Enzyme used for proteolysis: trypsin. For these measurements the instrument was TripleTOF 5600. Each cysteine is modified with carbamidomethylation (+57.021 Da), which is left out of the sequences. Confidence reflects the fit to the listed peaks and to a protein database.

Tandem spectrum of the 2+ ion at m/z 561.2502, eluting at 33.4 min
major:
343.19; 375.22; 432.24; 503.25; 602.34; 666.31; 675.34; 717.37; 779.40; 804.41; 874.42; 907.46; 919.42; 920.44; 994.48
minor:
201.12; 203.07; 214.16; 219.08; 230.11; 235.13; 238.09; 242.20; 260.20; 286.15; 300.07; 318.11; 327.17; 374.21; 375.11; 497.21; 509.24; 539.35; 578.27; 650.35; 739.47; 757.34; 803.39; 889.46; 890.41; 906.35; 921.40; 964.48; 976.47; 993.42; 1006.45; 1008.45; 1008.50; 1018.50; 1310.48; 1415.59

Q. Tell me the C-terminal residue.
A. K, lysine.

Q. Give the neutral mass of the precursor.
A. 1120.486 Da. Working: subtract the proton mass 1.00728 from the m/z, then multiply by 2.

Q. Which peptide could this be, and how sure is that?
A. DSDSDGIGDLK (99%)

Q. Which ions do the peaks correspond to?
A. 260.20 (y2), 375.22 (y3), 432.24 (y4), 602.34 (y6), 717.37 (y7), 804.41 (y8), 919.42 (y9), 1006.45 (y10), 203.07 (b2), 375.11 (DSDG internal)

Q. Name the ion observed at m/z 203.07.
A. Peak at m/z 203.07, assigned b2: the first 2 residues (DS), charge 1+.

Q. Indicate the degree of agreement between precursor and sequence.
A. The calculated value is m/z 561.2515, and the resulting error is -2.3 ppm.